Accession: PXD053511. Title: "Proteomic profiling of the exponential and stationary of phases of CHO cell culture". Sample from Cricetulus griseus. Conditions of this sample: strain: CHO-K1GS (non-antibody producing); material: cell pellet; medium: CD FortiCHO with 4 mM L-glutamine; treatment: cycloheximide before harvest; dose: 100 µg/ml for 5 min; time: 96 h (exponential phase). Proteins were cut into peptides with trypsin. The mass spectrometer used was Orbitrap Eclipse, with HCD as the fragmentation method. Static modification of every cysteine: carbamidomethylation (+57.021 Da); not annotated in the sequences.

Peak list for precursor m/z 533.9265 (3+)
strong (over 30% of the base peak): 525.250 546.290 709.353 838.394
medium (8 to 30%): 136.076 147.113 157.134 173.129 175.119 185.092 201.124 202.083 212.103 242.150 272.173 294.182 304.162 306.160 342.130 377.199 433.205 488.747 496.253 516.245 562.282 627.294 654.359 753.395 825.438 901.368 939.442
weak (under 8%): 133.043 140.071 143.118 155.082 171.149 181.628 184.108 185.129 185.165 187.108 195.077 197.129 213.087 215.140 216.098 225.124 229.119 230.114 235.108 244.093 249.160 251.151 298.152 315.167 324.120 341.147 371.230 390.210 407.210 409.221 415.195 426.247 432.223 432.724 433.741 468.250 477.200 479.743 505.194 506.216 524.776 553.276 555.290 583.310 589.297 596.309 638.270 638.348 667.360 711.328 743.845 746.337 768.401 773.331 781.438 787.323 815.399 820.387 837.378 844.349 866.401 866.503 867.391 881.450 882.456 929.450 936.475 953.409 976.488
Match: IKELSQGGCMSSFR (0.90)
Modified residues: only the fixed ones
Precursor error: +2.0 ppm
Explained intensity: 12%
Backbone bonds with an ion: 9 of 13
Neutral mass: 1598.758 Da
What each peak is:
- y1+, 175.119
- y3+, 409.221
- y4+, 496.253
- y5+, 627.294
- y6+, 787.323
- y7+, 844.349
- y8+, 901.368
- y13++, 743.845
- b3+, 371.230
- y9-H2O++, 506.216
- imm. C(cam), 133.043